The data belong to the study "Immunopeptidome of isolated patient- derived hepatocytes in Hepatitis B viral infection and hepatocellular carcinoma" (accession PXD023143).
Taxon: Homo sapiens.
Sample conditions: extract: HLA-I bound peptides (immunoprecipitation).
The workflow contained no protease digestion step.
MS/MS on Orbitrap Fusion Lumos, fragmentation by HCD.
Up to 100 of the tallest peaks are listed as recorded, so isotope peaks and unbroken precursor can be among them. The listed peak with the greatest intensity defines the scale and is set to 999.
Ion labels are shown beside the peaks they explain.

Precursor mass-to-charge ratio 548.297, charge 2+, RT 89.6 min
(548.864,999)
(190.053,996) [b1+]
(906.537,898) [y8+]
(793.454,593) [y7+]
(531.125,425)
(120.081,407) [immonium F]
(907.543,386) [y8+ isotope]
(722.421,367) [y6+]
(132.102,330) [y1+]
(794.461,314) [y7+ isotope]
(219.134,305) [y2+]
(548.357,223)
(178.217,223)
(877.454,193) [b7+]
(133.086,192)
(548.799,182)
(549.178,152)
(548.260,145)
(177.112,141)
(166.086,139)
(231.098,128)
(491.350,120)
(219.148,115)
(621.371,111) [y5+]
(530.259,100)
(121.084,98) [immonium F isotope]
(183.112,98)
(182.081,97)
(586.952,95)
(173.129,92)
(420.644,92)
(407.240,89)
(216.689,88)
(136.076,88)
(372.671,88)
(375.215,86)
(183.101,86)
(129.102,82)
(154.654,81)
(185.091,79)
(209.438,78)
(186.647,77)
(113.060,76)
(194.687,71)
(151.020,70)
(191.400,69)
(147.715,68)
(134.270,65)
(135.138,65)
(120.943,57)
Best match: [+42.0106]-M[+15.9949]LATRVFSL - almost certain
Formula: C49H82N12O14S; Calculated mass: 1094.5794 Da; Share of listed intensity explained: 49%; Protein: Cytochrome c oxidase subunit 4 isoform 1, mitochondrial (COX4I1, P13073); Organism: Homo sapiens; Precursor neutral mass: 1094.579 Da; Order not fixed by the main ion series: R5-F7